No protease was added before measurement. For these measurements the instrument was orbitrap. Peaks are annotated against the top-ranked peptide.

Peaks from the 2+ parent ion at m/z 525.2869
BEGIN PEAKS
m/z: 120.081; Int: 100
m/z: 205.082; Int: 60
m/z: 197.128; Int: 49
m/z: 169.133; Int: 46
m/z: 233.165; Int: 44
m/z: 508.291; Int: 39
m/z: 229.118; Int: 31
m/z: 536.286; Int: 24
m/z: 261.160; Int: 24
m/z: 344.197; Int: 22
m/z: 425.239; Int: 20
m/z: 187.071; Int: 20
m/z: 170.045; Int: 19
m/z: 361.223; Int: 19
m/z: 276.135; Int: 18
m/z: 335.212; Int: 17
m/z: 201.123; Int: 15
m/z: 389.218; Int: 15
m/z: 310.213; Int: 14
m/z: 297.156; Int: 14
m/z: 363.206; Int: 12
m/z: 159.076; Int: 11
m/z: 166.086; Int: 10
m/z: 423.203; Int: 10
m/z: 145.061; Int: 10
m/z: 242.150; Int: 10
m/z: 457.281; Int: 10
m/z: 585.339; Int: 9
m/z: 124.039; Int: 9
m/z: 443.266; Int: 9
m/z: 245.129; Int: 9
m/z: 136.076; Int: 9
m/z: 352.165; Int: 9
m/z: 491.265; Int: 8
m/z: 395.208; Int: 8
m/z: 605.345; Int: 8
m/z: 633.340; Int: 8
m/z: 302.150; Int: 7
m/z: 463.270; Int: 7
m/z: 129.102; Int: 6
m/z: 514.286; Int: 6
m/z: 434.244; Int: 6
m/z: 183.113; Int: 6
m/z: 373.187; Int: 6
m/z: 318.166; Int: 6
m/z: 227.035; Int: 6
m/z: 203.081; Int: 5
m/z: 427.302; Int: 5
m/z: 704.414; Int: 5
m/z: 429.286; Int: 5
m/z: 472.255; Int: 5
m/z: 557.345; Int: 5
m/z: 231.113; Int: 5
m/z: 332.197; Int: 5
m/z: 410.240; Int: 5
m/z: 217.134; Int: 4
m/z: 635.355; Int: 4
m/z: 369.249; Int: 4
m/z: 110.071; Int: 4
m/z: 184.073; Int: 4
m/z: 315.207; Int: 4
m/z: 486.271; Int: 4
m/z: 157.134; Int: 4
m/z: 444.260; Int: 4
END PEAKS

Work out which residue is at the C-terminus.
Alanine (A)

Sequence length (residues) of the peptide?
It has 10 residues.

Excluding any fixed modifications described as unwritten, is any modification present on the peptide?
Nope.

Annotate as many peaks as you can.
205.08 is y2; 318.17 is y3; 514.29 is y5; 261.16 is b2; 332.20 is b3; 389.22 is b4; 536.29 is b5; 633.34 is b6; 187.07 is y2-H2O; 233.17 is a2; 361.22 is a4; 508.29 is a5; 605.35 is a6; 242.15 is int LAG; 276.14 is int AGF; 302.15 is int GFP; 310.21 is int PVL; 344.20 is int FPV; 373.19 is int AGFP; 425.24 is int PVLD; 457.28 is int FPVL; 120.08 is immonium F

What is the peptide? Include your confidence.
FLAGFPVLDA
Match probability: 0.99

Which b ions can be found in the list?
b2, b3, b4, b5 and b6.

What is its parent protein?
FXYD domain-containing ion transport regulator 3 (FXYD3, Q14802), residues 11 to 20.

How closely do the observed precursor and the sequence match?
The theoretical m/z is 525.2869, which gives an error of -0.1 ppm.

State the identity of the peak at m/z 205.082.
m/z 205.082 corresponds to y2, i.e. the last 2 residues (DA), charge 1+.